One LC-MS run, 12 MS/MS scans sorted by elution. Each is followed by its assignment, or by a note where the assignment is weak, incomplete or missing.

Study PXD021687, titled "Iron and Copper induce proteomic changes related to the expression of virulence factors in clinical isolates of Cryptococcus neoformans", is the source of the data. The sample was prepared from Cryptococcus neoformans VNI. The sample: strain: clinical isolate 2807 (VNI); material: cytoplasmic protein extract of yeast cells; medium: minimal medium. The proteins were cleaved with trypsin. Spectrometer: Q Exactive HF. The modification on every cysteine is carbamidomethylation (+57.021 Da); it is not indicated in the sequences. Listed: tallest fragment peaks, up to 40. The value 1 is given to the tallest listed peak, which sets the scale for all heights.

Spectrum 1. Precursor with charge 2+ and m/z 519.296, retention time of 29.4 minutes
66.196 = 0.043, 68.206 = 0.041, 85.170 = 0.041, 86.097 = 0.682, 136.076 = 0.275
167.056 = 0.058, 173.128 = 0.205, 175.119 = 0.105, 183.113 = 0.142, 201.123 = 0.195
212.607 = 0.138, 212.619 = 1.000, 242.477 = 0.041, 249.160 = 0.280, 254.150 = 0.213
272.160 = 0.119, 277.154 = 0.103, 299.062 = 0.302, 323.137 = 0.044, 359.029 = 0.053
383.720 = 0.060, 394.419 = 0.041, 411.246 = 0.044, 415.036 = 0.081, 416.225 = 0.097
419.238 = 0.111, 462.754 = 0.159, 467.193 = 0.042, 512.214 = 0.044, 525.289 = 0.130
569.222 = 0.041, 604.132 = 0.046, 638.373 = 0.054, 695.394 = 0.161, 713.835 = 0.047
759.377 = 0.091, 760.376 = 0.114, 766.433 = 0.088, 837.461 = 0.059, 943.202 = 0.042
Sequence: ISAAGLNHVR, probability 0.99
Cleavages seen: 8 of 9
Order not shown by the fragments: H8-V9
Annotation:
175.12 → y_1
411.25 → y_3
525.29 → y_4
638.37 → y_5
695.39 → y_6
766.43 → y_7
383.72 → y_7^2+
837.46 → y_8
419.24 → y_8^2+
462.75 → y_9^2+
201.12 → b_2
272.16 → b_3
183.11 → b_2-18
254.15 → b_3-18
173.13 → a_2
86.10 → immonium L/I

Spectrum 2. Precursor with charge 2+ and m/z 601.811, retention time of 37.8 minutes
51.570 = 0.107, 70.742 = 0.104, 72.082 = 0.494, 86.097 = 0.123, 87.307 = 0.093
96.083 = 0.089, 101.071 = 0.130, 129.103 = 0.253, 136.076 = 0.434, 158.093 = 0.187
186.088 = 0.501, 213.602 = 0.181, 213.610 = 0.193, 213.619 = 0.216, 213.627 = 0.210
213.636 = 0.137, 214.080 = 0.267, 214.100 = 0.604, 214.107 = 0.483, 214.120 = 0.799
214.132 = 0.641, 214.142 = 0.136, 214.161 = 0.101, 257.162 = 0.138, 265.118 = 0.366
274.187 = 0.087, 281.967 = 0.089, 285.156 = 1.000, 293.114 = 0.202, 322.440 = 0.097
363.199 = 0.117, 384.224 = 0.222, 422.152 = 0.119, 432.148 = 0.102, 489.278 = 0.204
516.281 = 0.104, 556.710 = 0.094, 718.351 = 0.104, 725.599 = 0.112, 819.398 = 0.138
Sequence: NAVVTGGDSGIGR, probability 0.90
Cleavages seen: 5 of 12
Order not shown by the fragments: N1-A2, G6-D8, S9-R13
Annotation:
489.28 → y_5
718.35 → y_8
819.40 → y_9
186.09 → b_2
285.16 → b_3
384.22 → b_4
214.13 → y_2-18
158.09 → a_2
257.16 → a_3
72.08 → immonium V
86.10 → immonium L/I

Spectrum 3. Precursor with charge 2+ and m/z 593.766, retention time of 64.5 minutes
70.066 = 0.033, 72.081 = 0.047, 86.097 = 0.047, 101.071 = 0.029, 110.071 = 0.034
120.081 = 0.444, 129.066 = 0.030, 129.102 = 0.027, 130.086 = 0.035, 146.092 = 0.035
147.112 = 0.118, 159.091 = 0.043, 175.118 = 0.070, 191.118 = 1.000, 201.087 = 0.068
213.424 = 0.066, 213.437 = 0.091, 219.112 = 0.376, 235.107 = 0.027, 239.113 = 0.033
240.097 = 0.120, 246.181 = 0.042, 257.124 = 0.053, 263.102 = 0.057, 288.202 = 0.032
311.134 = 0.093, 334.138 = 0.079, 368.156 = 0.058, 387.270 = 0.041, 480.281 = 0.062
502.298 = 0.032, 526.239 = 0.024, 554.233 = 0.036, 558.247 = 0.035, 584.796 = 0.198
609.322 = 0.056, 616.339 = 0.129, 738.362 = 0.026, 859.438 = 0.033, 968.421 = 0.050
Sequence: AFDDEESFVK, probability 0.99
Cleavages seen: 8 of 9
Order not shown by the fragments: S7-F8
Annotation:
147.11 → y_1
246.18 → y_2
480.28 → y_4
609.32 → y_5
738.36 → y_6
968.42 → y_8
558.25 → y_9^2+
219.11 → b_2
334.14 → b_3
129.10 → y_1-18
130.09 → y_1-17
191.12 → a_2
235.11 → internal SF
263.10 → internal FD
72.08 → immonium V
120.08 → immonium F

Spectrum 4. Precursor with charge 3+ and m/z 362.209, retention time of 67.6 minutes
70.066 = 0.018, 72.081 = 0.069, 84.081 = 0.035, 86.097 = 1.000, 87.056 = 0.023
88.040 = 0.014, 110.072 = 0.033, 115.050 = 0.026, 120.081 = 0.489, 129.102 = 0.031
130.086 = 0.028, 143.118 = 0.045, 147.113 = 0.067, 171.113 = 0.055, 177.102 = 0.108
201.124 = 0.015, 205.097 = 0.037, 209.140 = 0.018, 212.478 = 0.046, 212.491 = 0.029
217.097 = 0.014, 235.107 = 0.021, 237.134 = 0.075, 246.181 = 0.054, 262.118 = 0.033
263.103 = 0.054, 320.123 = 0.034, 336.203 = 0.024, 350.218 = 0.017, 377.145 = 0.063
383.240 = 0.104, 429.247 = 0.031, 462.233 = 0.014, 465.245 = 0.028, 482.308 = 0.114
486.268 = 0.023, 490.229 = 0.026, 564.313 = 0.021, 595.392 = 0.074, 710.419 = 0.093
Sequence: M[Oxidation]VKDIPIPR, probability 0.30
Annotation:
482.31 → y_4
595.39 → y_5
710.42 → y_6
490.23 → b_4
70.07 → immonium P
72.08 → immonium V
84.08 → immonium K-17
86.10 → immonium L/I
88.04 → immonium D

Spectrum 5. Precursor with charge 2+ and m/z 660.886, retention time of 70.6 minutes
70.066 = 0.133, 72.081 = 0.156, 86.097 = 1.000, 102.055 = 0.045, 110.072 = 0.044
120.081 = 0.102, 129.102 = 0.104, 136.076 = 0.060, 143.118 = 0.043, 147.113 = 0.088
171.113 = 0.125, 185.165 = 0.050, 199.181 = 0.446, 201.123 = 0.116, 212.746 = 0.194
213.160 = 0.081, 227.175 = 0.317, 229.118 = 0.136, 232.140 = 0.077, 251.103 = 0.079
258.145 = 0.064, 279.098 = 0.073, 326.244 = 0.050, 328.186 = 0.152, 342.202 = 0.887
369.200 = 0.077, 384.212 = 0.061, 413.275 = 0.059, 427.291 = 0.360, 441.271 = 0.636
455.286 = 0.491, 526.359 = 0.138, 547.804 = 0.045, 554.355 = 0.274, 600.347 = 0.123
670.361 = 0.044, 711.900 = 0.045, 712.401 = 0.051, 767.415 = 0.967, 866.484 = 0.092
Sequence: ILDIVPTSIHGR, probability 0.99
Cleavages seen: 7 of 11
Order not shown by the fragments: T7-I9, G11-R12
Annotation:
232.14 → y_2
369.20 → y_3
670.36 → y_6
767.42 → y_7
384.21 → y_7^2+
866.48 → y_8
547.80 → y_10^2+
227.18 → b_2
342.20 → b_3
455.29 → b_4
554.36 → b_5
199.18 → a_2
427.29 → a_4
526.36 → a_5
185.17 → internal IV-28
201.12 → internal SI
213.16 → internal IV
229.12 → internal LD
328.19 → internal DIV
441.27 → internal LDIV
70.07 → immonium P
72.08 → immonium V
86.10 → immonium L/I
110.07 → immonium H

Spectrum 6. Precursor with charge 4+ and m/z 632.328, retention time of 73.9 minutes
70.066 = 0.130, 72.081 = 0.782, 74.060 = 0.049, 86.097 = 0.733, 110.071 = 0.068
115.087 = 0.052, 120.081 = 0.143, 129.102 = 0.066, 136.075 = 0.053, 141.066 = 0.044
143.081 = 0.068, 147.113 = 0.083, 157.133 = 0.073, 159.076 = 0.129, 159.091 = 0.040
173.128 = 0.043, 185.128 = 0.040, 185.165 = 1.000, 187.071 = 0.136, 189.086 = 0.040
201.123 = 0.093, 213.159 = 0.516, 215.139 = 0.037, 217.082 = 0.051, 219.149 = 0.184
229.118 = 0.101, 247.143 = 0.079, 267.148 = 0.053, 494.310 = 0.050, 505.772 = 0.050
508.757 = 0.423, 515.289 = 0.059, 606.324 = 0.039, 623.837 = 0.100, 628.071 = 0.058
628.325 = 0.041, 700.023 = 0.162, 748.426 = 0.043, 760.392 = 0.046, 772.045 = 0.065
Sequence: VLTDPNFLHAGDHVHLGPGVSSTR, probability 0.90
Cleavages seen: 6 of 23
Order not shown by the fragments: V1-L2, T3-D4, P5-D12, H13-V14, H15-L16, G17-P18, G19-R24
Annotation:
606.32 → y_6
760.39 → y_8
505.77 → y_10^2+
623.84 → y_12^2+
700.02 → y_20^3+
772.05 → y_22^3+
213.16 → b_2
185.17 → a_2
628.07 → parent-17^4+
189.09 → internal ST
215.14 → internal LT
217.08 → internal TD
70.07 → immonium P
72.08 → immonium V
74.06 → immonium T
86.10 → immonium L/I
110.07 → immonium H
120.08 → immonium F
628.33 → parent-17^4+ iso1

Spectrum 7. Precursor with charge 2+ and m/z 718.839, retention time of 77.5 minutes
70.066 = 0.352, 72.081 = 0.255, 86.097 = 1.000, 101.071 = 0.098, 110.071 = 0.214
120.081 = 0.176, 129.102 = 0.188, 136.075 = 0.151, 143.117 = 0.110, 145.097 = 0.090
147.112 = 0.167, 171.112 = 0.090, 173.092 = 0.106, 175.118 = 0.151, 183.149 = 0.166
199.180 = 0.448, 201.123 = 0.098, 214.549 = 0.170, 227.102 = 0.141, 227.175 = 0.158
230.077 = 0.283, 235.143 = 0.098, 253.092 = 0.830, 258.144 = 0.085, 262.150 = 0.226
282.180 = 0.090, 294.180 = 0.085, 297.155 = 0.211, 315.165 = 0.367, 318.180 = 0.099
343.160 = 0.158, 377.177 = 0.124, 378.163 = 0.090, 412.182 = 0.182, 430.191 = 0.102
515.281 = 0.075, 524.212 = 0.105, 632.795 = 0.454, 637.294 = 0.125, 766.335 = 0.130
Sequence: GDGLSLQELM[Oxidation]DSR, probability 0.99
Cleavages seen: 9 of 12
Order not shown by the fragments: G1-G3, L6-Q7
Annotation:
175.12 → y_1
262.15 → y_2
377.18 → y_3
524.21 → y_4
637.29 → y_5
766.34 → y_6
230.08 → b_3
343.16 → b_4
430.19 → b_5
412.18 → b_5-18
315.17 → a_4
258.14 → internal GLS
86.10 → immonium L/I
101.07 → immonium Q

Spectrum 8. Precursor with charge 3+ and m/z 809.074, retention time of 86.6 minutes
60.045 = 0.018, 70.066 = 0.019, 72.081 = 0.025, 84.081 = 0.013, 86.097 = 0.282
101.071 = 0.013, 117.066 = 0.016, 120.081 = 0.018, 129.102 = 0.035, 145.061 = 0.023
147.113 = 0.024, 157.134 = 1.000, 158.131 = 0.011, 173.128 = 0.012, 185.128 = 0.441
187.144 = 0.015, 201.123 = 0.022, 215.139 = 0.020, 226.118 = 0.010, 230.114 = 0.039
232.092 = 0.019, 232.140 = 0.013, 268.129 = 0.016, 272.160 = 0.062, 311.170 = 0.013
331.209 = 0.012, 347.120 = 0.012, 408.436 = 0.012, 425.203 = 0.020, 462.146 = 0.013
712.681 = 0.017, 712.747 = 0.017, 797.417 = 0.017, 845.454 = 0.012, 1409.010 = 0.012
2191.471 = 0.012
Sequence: AISGSDDNSLIFHTAVPFKYDK, probability 0.60
Annotation:
147.11 → y_1
425.20 → y_3
797.42 → y_6
185.13 → b_2
272.16 → b_3
129.10 → y_1-18
311.17 → b_4-18
157.13 → a_2
117.07 → internal SG-28
145.06 → internal SG
173.13 → internal IS-28
201.12 → internal IS
232.09 → internal SGS
347.12 → internal SGSD
60.05 → immonium S
70.07 → immonium P
72.08 → immonium V
84.08 → immonium K-17
86.10 → immonium L/I
120.08 → immonium F

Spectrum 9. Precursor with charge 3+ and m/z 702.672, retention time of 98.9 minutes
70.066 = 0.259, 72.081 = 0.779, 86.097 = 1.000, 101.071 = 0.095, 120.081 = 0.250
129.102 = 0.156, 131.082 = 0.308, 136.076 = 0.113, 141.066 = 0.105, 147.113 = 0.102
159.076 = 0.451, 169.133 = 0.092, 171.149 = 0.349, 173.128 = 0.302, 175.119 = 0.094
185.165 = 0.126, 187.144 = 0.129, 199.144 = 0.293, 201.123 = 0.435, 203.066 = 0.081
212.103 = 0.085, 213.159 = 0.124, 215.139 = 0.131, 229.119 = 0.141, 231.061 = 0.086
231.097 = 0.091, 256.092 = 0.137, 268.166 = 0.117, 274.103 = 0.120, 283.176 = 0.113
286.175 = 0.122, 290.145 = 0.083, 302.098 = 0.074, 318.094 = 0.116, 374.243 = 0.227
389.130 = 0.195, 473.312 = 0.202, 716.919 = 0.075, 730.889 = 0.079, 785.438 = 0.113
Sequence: ASDDADALNLIFESPKEDR, probability 0.90
Cleavages seen: 6 of 18
Order not shown by the fragments: A1-S2, A5-A7, L8-E17
Annotation:
175.12 → y_1
290.15 → y_2
730.89 → y_12^2+
159.08 → b_2
274.10 → b_3
389.13 → b_4
141.07 → b_2-18
256.09 → b_3-18
131.08 → a_2
302.10 → internal DDA
318.09 → internal SDD
374.24 → internal LIF
70.07 → immonium P
86.10 → immonium L/I
120.08 → immonium F

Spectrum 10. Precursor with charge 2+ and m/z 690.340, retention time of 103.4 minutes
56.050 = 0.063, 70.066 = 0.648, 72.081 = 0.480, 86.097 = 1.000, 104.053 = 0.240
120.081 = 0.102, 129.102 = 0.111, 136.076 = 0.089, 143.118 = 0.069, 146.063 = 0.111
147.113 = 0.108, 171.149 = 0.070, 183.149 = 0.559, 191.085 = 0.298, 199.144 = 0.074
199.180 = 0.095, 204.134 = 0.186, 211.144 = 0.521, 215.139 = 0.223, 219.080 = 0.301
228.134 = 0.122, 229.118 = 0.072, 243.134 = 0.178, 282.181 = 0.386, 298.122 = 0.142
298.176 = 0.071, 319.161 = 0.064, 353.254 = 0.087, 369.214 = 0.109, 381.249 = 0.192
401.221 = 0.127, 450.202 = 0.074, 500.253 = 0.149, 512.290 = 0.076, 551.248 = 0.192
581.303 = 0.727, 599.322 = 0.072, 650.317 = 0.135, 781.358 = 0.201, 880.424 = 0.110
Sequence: MSPLAVMVTMDGK, probability 0.99
Cleavages seen: 9 of 12
Order not shown by the fragments: M1-S2, P3-A5
Annotation:
147.11 → y_1
204.13 → y_2
319.16 → y_3
450.20 → y_4
551.25 → y_5
650.32 → y_6
781.36 → y_7
880.42 → y_8
581.30 → y_11^2+
219.08 → b_2
500.25 → b_5
599.32 → b_6
129.10 → y_1-18
298.12 → b_3-18
191.09 → a_2
183.15 → internal PL-28
211.14 → internal PL
282.18 → internal PLA
298.18 → internal SPL
369.21 → internal SPLA
381.25 → internal PLAV
401.22 → internal AVMV
512.29 → internal PLAVM
70.07 → immonium P
72.08 → immonium V
86.10 → immonium L/I
104.05 → immonium M

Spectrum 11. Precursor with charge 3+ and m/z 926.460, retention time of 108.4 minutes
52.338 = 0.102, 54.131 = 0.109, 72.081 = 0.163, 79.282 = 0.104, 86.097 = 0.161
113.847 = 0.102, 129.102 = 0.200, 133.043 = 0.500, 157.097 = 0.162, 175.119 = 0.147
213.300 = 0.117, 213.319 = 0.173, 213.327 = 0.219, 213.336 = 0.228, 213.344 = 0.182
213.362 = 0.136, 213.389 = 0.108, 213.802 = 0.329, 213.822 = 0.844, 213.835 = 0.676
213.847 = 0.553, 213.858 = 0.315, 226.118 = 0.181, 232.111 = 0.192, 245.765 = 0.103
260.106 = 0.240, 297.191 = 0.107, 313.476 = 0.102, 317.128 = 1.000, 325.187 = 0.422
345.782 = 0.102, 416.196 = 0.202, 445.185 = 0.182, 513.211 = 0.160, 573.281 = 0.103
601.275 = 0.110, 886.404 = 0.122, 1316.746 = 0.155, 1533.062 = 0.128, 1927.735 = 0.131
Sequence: GVCVNAIAPGYIATDMNEALIADKDR, probability 0.60
Annotation:
175.12 → y_1
157.10 → b_2
317.13 → b_3
416.20 → b_4
601.28 → b_6
513.21 → b_5-17
129.10 → a_2
573.28 → a_6
226.12 → internal APG
445.19 → internal CVNA
72.08 → immonium V
86.10 → immonium L/I
133.04 → immonium C(cam)

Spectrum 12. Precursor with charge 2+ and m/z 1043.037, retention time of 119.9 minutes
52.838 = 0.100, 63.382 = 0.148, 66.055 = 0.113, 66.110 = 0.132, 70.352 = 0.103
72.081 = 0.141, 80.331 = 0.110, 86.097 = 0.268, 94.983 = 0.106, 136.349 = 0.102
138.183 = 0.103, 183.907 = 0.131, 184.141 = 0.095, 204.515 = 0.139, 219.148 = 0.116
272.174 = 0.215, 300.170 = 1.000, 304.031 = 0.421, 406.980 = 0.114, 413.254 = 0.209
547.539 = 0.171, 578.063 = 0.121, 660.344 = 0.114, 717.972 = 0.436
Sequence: IWIPAVEDGSQWAAAETIK, probability 0.60
Annotation:
300.17 → b_2
413.25 → b_3
272.17 → a_2
72.08 → immonium V
86.10 → immonium L/I